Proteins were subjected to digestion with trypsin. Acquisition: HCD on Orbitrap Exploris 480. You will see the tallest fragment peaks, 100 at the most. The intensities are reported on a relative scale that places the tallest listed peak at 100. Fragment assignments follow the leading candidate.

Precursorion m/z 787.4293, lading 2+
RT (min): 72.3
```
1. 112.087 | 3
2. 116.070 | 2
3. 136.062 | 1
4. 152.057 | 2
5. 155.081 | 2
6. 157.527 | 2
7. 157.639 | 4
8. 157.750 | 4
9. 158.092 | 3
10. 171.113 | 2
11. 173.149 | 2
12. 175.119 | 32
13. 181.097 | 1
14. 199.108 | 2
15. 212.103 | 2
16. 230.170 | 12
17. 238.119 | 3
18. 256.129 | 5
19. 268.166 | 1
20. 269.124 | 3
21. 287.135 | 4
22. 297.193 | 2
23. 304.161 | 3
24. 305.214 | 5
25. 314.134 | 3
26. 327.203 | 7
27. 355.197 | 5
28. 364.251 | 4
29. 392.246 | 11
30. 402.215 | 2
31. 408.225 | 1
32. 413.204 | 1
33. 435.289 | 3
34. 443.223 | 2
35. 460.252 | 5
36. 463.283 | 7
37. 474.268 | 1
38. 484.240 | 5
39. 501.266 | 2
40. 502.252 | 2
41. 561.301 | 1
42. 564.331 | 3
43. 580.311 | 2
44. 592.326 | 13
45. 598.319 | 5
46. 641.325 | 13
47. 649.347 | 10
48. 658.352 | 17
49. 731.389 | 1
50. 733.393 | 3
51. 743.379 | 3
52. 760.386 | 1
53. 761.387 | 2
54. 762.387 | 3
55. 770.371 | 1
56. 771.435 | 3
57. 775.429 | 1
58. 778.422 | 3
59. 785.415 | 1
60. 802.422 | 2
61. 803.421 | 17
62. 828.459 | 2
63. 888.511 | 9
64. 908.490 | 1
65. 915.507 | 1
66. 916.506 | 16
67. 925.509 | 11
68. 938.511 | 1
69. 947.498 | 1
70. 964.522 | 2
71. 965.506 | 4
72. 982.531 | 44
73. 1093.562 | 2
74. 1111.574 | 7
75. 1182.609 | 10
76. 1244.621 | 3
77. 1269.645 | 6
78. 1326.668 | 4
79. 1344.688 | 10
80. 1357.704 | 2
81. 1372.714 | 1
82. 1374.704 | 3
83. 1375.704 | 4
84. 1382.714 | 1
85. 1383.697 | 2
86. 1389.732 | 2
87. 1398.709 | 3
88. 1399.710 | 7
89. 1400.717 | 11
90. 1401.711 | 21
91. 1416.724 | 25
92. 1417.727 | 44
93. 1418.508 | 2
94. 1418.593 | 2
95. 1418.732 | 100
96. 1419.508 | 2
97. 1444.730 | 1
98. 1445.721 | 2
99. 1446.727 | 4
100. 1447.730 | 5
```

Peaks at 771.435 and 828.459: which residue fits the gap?
The interval measures 57.024 and matches glycine (G), residue mass 57.021.

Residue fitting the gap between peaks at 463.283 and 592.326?
The difference is 129.043, which corresponds to glutamate (E), residue mass 129.043.

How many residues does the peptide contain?
Length: 13 residues.

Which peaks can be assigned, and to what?
982.531	y10
175.119	y1
658.352	y6
803.421	b6
916.506	b7
641.325	y6-NH3
592.326	b3
392.246	b1
925.509	y9
1182.609	y12
649.347	b4
888.511	a7
463.283	b2
1111.574	y11
355.197	internal PTGV
305.214	whole tag
460.252	y4
256.129	internal PTG
484.240	internal PTGVE
364.251	a1
965.506	y10-NH3
287.135	y2-NH3
238.119	internal PTG-H2O
564.331	a3
112.087	imm R-NH3
778.422	p-H2O(2+)
435.289	a2
158.092	y1-NH3
304.161	y2
771.435	y7
828.459	y8
443.223	y4-NH3
964.522	y10-H2O
1093.562	y11-H2O
212.103	internal GPG
908.490	y9-NH3
775.429	a6
561.301	y5
785.415	b6-H2O
268.166	internal PGL

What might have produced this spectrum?
1. (tmtpro)-SAEGPGLPTGVER: 99%

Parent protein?
Supervillin (SVIL, O95425), residues 620 to 632.